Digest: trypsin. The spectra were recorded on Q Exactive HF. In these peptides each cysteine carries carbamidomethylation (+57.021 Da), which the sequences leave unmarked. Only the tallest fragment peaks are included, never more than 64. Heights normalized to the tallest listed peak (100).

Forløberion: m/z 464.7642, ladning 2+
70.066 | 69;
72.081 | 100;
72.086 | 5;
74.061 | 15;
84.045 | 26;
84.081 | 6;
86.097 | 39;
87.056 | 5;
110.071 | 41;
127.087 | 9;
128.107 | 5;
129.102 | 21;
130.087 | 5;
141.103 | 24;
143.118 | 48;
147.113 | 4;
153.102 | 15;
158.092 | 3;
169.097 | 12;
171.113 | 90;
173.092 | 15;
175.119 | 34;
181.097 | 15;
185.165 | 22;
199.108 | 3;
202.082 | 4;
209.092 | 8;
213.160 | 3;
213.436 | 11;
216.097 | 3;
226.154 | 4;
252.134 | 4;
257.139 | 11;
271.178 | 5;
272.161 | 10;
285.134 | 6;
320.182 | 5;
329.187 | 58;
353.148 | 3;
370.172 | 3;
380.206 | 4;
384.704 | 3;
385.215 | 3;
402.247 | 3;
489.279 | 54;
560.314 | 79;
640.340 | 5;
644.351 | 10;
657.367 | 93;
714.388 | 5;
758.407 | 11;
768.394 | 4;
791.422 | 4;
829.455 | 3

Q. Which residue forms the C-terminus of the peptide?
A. That is arginine (R).

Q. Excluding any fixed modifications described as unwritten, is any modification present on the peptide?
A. No modifications to list.

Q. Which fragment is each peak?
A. 175.119 y1 +R, 402.247 y3 +NL, 489.279 y4 +S, 560.314 y5 +A, 657.367 y6 +P, 329.187 y6++, 758.407 y7 +T, 829.455 y8 +A, 171.113 b2 +VA, 272.161 b3 +T, 158.092 y1-NH3, 271.178 y2-NH3, 385.215 y3-NH3, 640.340 y6-NH3, 320.182 y6-H2O++, 153.102 b2-H2O, 143.118 a2, 141.103 PA-CO internal, 169.097 PA internal, 173.092 AT internal, 181.097 TP-H2O internal, 199.108 TP internal, 202.082 SN internal, 370.172 PASN internal, 70.066 immonium P, 72.081 immonium V, 74.061 immonium T, 86.097 immonium L/I, 87.056 immonium N

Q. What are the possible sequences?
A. VATPASNLR (prob. 0.99)

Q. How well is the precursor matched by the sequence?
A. +0.1 ppm, based on a calculated m/z of 464.7642.

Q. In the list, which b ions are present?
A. b2 and b3.

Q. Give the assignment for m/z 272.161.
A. Ion: b3. m/z: 272.161. Corresponds to the first 3 residues (VAT), charge 1+.